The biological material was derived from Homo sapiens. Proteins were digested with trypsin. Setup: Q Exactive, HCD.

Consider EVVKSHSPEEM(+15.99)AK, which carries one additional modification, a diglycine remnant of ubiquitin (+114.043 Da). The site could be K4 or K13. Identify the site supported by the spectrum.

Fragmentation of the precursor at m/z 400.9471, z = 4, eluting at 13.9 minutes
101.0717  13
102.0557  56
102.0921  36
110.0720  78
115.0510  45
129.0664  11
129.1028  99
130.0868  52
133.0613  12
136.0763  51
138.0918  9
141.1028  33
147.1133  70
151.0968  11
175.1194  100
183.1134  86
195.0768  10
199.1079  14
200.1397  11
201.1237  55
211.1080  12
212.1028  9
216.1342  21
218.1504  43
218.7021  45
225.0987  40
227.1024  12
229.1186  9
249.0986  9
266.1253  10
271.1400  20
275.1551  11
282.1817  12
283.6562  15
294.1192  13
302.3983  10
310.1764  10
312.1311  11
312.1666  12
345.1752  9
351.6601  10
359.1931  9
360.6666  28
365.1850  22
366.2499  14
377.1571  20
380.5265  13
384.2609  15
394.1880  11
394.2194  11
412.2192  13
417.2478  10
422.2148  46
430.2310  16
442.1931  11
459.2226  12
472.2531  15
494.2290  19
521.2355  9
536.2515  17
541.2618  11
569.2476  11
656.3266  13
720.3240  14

The site turns out to be K4: EVVK(+114.04)SHSPEEM(+15.99)AK. The ion evidence from y(1) at 147.1133, y(2) at 218.1504 and y(6)++ at 360.6666 matches a modified K4 and not a modification on K13.

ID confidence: very strong, 99%
Explained peaks:
y(1) 147.1133
y(2) 218.1504
y(3) 365.1850
y(4) 494.2290
y(6) 720.3240
y(6)++ 360.6666
b(2) 229.1186
y(1)-H2O 129.1028
y(1)-NH3 130.0868
y(2)-H2O 200.1397
y(4)-CH4SO 430.2310
y(6)-CH4SO 656.3266
y(6)-H2O++ 351.6601
b(2)-H2O 211.1080
b(3)-H2O 310.1764
a(1) 102.0557
a(2) 201.1237
int. SHS-H2O 294.1192
int. SHS 312.1311
imm. H 110.0720